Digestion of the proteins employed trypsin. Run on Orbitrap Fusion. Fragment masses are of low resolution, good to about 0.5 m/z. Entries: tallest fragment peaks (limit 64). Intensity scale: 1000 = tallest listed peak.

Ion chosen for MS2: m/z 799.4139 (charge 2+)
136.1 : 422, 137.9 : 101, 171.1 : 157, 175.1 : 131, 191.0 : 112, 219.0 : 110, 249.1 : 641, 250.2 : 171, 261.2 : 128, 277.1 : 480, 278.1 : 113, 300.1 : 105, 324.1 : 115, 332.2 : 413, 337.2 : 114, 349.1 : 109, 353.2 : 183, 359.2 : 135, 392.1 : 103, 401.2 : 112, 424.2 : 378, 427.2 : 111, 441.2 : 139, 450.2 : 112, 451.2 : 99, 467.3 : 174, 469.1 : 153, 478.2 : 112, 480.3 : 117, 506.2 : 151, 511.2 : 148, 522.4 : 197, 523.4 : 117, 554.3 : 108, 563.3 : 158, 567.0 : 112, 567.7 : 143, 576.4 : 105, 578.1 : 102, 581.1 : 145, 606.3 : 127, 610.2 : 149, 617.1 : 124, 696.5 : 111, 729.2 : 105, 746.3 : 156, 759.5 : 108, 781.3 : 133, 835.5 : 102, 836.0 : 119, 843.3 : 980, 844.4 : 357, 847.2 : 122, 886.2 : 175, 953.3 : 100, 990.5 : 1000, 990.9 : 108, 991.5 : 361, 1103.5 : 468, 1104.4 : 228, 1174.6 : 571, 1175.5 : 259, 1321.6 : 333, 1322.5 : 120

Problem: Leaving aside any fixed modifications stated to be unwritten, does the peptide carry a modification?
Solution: No.

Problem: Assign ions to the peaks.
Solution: 175.1 = y_1+ +R; 746.3 = y_5+; 843.3 = y_6+ +P; 990.5 = y_7+ +F; 1103.5 = y_8+ +L; 1174.6 = y_9+ +A; 1321.6 = y_10+ +F; 277.1 = b_2+ +YL; 424.2 = b_3+ +F; 249.1 = a_2+; 467.3 = a_4+ or y_3-H2O+; 844.4 = y_6+ 13C; 1104.4 = y_8+ 13C; 1175.5 = y_9+ 13C; 1322.5 = y_10+ 13C

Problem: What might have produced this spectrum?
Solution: YLFALFPNFFYR, probability 99%

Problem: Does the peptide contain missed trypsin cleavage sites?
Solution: It has none.